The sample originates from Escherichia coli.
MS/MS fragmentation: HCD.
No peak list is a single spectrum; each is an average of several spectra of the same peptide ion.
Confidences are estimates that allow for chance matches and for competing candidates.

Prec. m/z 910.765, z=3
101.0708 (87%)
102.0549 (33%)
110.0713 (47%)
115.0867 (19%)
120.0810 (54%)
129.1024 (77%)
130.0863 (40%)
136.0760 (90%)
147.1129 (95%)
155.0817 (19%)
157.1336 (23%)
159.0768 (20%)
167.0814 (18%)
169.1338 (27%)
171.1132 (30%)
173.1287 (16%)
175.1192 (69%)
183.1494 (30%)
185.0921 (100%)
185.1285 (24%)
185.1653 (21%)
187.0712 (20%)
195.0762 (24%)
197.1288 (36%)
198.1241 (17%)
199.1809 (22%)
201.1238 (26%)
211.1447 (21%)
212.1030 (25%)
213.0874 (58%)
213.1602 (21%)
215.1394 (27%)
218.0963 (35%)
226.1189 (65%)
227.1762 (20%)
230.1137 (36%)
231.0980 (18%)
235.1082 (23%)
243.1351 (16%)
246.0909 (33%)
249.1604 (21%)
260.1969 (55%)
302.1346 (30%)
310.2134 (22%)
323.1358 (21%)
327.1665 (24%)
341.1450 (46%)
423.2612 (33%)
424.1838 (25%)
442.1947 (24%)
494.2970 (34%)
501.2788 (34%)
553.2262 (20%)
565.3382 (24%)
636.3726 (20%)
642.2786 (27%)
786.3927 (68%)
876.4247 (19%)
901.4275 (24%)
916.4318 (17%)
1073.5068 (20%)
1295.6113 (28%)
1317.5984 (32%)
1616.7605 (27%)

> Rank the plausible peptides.
* DPQTEAIVM(ox)IGEIGGSAEEEAAAYIK + a sodium ion in place of a proton (+21.982 Da) (site open) (secure)

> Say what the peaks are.
y1 (147.1129), y2 (260.1969), y3 (423.2612), y4 (494.2970), y5 (565.3382), y6 (636.3726), y8 (916.4318), y13 (1317.5984), y16 (1616.7605), b2 (213.0874), b3 (341.1450), b4 (442.1947), b6 (642.2786), y1-18 (129.1024), y1-17 (130.0863), b2-18 (195.0762), b3-18 (323.1358), b4-18 (424.1838), b5-18 (553.2262), a2 (185.0921), internal-TEA (302.1346), internal-PQT (327.1665), immonium Q (101.0708), immonium E (102.0549), immonium Y (136.0760)

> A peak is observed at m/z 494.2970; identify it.
Peak m/z 494.2970 -> y4: the last 4 residues (AYIK), charge 1+.